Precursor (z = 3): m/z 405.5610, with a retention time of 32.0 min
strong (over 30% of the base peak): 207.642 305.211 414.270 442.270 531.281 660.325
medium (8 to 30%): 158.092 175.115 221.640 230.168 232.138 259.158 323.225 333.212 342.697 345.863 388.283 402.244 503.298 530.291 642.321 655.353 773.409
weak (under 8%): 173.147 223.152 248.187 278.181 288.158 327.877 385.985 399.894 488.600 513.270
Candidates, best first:
1. [TMTpro]-HIEEGLGR, probability 0.99
Modifications: a TMTpro tag on the N-terminus; Chemical formula: C46[13C]7H88N14[15N]2O16; Calculated mass: 1213.6740 Da; Mass error: -10.5 ppm; Bond coverage: 6 of 7
Interpreted peaks: 442.270 b1, 660.325 y6, 305.211 tag ion, 531.281 y5, 414.270 a1, 175.115 y1, 402.244 y4, 642.321 y6-H2O, 221.640 b1²⁺, 158.092 y1-NH3, 773.409 y7, 232.138 y2, 342.697 b3²⁺, 513.270 y5-H2O, 278.181 b2²⁺

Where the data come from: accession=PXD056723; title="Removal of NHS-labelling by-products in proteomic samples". The study covers Homo sapiens and Bos taurus. Sample conditions: strain: Expi293; material: cell line tryptic peptides; treatment: Tris quench. Proteins were proteolysed with trypsin. Data were collected with HCD fragmentation on Orbitrap Ascend.